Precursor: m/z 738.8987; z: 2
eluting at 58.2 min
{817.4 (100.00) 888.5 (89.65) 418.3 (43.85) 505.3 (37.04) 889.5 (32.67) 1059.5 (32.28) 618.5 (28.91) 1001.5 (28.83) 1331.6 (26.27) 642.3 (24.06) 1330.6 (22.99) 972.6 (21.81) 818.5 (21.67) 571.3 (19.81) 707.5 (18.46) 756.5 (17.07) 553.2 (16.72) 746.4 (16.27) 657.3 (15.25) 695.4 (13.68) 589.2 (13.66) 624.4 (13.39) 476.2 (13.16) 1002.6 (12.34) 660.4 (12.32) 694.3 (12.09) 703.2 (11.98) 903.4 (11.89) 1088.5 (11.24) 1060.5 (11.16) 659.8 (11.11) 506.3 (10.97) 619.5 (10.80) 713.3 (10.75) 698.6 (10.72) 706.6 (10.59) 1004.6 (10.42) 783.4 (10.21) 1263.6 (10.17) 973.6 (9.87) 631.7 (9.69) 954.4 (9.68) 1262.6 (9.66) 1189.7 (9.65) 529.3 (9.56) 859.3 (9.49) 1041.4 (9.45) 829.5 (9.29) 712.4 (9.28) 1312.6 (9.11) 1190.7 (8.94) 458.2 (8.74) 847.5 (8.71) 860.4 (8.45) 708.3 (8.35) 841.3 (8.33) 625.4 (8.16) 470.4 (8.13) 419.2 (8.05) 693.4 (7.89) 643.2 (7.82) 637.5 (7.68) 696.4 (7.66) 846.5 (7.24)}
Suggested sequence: SAETSLAAQLSSALK
Probability: 99%
Formula: C62H109N17O24
Explained intensity: 69%
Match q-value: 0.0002
Observed mass: 1475.783 Da
Stretches of unproven order: S12-L14
Peak labels:
{817.4 (100.00)[y8] 888.5 (89.65)[y9] 418.3 (43.85)[y4] 505.3 (37.04)[y5] 889.5 (32.67)[y9 M+1] 1059.5 (32.28)[b11] 618.5 (28.91)[y6] 1001.5 (28.83)[y10] 1331.6 (26.27)[unknown] 642.3 (24.06)[b7-H2O] 1330.6 (22.99)[b14] 972.6 (21.81)[b10] 818.5 (21.67)[y8 M+1] 571.3 (19.81)[b6-H2O] 707.5 (18.46)[unknown] 756.5 (17.07)[unknown] 553.2 (16.72)[unknown] 746.4 (16.27)[y7] 657.3 (15.25)[unknown] 695.4 (13.68)[y14²⁺] 589.2 (13.66)[b6] 624.4 (13.39)[unknown] 476.2 (13.16)[b5] 1002.6 (12.34)[y10 M+1] 660.4 (12.32)[unknown] 694.3 (12.09)[unknown] 703.2 (11.98)[unknown] 903.4 (11.89)[unknown] 1088.5 (11.24)[y11] 1060.5 (11.16)[b11 M+1] 659.8 (11.11)[y13²⁺] 506.3 (10.97)[y5 M+1] 619.5 (10.80)[y6 M+1] 713.3 (10.75)[b8-H2O] 698.6 (10.72)[unknown] 706.6 (10.59)[unknown] 1004.6 (10.42)[unknown] 783.4 (10.21)[unknown] 1263.6 (10.17)[unknown] 973.6 (9.87)[b10 M+1] 631.7 (9.69)[unknown] 954.4 (9.68)[b10-H2O] 1262.6 (9.66)[unknown] 1189.7 (9.65)[y12] 529.3 (9.56)[unknown] 859.3 (9.49)[b9] 1041.4 (9.45)[b11-H2O] 829.5 (9.29)[unknown] 712.4 (9.28)[unknown] 1312.6 (9.11)[b14-H2O] 1190.7 (8.94)[y12 M+1] 458.2 (8.74)[b5-H2O] 847.5 (8.71)[unknown] 860.4 (8.45)[unknown] 708.3 (8.35)[unknown] 841.3 (8.33)[b9-H2O] 625.4 (8.16)[unknown] 470.4 (8.13)[unknown] 419.2 (8.05)[y4 M+1] 693.4 (7.89)[unknown] 643.2 (7.82)[unknown] 637.5 (7.68)[unknown] 696.4 (7.66)[unknown] 846.5 (7.24)[unknown]}

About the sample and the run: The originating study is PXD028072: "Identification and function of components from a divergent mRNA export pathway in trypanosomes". The sample analysed here came from Trypanosoma cruzi Dm28c. Recorded for this sample: strain: Dm28c; genotype: wild type. The digestion used trypsin. Spectra were acquired on LTQ Orbitrap XL ETD. Fragments were measured at unit resolution, so match them within 0.5 m/z.